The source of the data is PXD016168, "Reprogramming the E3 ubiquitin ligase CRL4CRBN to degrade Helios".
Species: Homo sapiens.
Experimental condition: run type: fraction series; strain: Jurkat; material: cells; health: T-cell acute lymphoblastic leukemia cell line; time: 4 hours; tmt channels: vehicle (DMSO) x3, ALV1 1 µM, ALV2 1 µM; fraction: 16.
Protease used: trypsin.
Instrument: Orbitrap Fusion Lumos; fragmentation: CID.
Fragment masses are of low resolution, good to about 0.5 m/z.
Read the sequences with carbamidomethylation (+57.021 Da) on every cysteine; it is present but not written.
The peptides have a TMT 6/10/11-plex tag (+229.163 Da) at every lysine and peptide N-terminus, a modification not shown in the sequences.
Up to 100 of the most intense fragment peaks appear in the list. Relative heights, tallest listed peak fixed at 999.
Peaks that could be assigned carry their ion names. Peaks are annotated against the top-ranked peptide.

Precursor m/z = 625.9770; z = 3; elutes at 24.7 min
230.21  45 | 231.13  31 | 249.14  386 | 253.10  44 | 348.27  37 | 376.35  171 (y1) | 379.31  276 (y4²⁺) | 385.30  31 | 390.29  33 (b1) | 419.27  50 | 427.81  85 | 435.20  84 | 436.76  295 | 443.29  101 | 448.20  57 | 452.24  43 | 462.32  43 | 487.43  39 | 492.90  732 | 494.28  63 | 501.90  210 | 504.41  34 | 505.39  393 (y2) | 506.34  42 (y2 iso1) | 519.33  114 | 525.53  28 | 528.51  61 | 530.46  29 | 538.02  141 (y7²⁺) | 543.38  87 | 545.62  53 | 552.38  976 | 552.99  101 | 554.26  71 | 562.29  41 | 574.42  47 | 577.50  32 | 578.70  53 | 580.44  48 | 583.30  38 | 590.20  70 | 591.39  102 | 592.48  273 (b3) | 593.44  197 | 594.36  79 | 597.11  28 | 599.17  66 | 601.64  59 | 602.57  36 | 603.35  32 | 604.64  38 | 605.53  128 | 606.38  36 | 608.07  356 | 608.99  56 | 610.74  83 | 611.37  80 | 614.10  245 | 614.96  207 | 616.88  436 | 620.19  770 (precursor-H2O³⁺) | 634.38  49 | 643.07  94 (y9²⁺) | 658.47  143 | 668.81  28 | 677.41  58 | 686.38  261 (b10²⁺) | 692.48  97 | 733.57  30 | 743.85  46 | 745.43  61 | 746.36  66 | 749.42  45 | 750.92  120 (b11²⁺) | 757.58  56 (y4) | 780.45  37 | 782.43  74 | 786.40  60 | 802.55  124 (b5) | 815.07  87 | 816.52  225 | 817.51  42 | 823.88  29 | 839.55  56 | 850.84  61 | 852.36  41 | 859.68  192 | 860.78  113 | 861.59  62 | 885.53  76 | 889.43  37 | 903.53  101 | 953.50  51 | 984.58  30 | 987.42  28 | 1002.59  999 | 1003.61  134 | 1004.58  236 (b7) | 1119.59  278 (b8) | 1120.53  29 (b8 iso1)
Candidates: {"CTTPLSDDHDEK": 0.99}
Error: +0.3 ppm
Matched intensity: 25%
Cleavages seen: 7 of 11
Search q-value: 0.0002
Measured neutral mass: 1874.909 Da
Order not shown by the fragments: P4-L5, S6-D7, H9-D10